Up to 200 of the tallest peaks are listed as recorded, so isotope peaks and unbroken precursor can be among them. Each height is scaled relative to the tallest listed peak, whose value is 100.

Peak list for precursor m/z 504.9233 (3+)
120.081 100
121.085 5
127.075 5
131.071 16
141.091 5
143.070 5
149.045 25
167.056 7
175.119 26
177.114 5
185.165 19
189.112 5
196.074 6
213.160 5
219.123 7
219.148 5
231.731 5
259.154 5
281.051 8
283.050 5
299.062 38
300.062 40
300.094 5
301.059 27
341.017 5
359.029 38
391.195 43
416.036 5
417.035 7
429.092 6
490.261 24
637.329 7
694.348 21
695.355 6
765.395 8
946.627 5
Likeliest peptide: VLEGMAFAGFVSER
Match probability: 99%
Close rivals: none in contention
Mods: none | Chemical formula: C68H105N17O20S | Explained intensity: 48% | Cleavages seen: 7 of 13 | Protein: SET binding factor 1 (Sbf1, M0RAP5) | Location: 419-432 | Species: Rattus norvegicus | Observed mass: 1511.748 Da | Residues the ladder does not order: V1-L2, E3-F7, S12-E13
Marked peaks: 120.08 -> immonium F, 121.09 -> immonium F M+1, 175.12 -> y1, 185.17 -> a2, 213.16 -> b2, 391.20 -> y3, 490.26 -> y4, 637.33 -> y5, 694.35 -> y6, 695.36 -> y6 M+1, 765.40 -> y7

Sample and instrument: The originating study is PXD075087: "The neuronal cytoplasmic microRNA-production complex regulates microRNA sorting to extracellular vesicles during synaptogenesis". The sample derives from Rattus norvegicus. Conditions of this sample: material: primary embryonic neurons; time: 7 days in vitro; treatment: TRBP antibody immunoprecipitation. Protease for the digest: trypsin. Recorded on Q Exactive Plus.